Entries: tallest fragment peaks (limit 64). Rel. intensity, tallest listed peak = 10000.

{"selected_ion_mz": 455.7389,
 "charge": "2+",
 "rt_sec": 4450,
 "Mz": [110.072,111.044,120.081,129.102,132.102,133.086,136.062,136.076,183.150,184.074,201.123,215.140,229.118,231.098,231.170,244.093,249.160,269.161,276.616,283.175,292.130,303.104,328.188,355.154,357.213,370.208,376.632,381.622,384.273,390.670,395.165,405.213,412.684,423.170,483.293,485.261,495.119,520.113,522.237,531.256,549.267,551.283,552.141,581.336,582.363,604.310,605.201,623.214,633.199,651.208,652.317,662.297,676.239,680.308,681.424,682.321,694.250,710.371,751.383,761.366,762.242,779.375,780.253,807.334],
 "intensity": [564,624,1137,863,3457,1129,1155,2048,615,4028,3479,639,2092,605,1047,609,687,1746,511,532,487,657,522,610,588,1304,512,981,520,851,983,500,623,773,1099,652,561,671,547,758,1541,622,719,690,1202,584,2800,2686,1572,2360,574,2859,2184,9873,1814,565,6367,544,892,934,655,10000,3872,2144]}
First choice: KEFGSMVL (near certain)
Chemical formula: C41H67N9O12S
Explained intensity: 35%
Bonds covered: 4 of 7
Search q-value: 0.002
From protein: Replication factor C subunit 5 (RFC5, P40937)
Residues: 81-88
Organism: Homo sapiens
Residues the ladder does not order: K1-F3, G4-S5
Labelled peaks: 120.081 is imm. F, 132.102 is y1+, 231.170 is y2+, 292.130 is internal FGS, 405.213 is b3+, 423.170 is internal FGSM, 531.256 is b5-H2O+, 549.267 is b5+, 652.317 is a6+, 662.297 is b6-H2O+, 680.308 is b6+, 751.383 is a7+, 761.366 is b7-H2O+, 779.375 is b7+

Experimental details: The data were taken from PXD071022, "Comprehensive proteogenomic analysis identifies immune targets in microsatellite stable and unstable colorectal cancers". Sample from Homo sapiens. Sample conditions: material: primary tumor tissue (large intestine); clinical group: colorectal adenocarcinoma; extract: HLA class I peptides (W6/32 immunoprecipitation). Protease digestion: not performed. Instrument of acquisition: Orbitrap Ascend.